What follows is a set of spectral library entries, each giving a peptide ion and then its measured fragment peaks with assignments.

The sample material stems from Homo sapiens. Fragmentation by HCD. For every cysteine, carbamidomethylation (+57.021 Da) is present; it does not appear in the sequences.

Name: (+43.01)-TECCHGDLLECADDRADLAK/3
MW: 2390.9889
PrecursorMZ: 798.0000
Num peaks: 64
175.1184 13
178.0641 13
200.1018 13
200.1387 15 y2-18
203.1024 26
218.1497 100 y2
231.0967 14
234.3148 12
244.1632 15
256.0921 16 b2-18
291.1295 12
298.0963 16 CH internal
331.2332 67 y3
343.1709 16 DRA internal
394.7163 32 y7^2
458.1969 61 ADDR internal
567.7674 28 y10^2
568.2615 14
630.1766 15
642.3188 14
673.4004 16 y6
688.2135 15
694.3245 14
707.3065 13
734.8129 32
783.6663 15
788.4297 41 y7
788.8570 31
804.2873 28
831.3928 47 y15^2
846.4052 14
860.2648 38
886.2472 14
894.8416 36
899.9226 33 y16^2
903.2756 50 b7
903.4546 46 y8
905.2670 13
933.3379 14
963.4813 12
973.3493 29
974.4889 32 y9
979.9401 15 y17^2
986.8835 12
988.4044 39
999.3229 15
1000.8901 14
1009.8772 97
1016.3632 75 b8
1022.8721 34 b17-17^2
1031.3926 46 b17^2
1046.4266 26
1086.4382 13
1088.4241 13
1117.4747 30
1129.4425 17 b9
1134.5225 69 y10
1215.4811 17
1230.5400 12
1245.5527 13 y11-18
1258.4769 14 b10
1263.5721 61 y11
1331.5431 36
1515.6611 14
Certainty: 0.99

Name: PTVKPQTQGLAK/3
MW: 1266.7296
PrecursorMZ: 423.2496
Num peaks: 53
110.0717 2
115.0868 2
120.0811 1
129.1023 100 y1-18
130.0864 18 y1-17
133.0081 2
141.0419 1
147.1128 21 y1
155.1199 2
156.1017 5
159.0770 4
171.1130 23 a2
173.1285 15
173.8575 2
181.0968 5 b2-18
199.1077 10 b2
201.1236 10 y2-17
218.1495 14 y2
220.8146 2
225.1776 2
226.1190 2 PQ internal
228.1700 5 VK internal
237.9897 2
244.1292 3
274.8549 2
279.1017 2
280.1656 2 b3-18
341.1818 3
342.8565 12
354.8595 2
388.2559 4 y4
413.2280 4 y8-17^2
440.7463 3 b8^2
451.2581 15
451.7530 4
460.2499 3 b9-18^2
460.7503 5 b9-17^2
465.2570 61
476.7802 3 y9-18^2
485.7866 36 y9^2
503.2867 3
513.7798 3
516.3169 4 y5
535.3192 8 y10^2
577.3382 5 y11-17^2
585.8434 40 y11^2
617.3619 12 y6
625.3330 3 PQTQGL internal
773.6028 3
824.4615 3 y8-18
842.4717 91 y8
937.5120 5 b9
970.5667 9 y9
Certainty: 0.99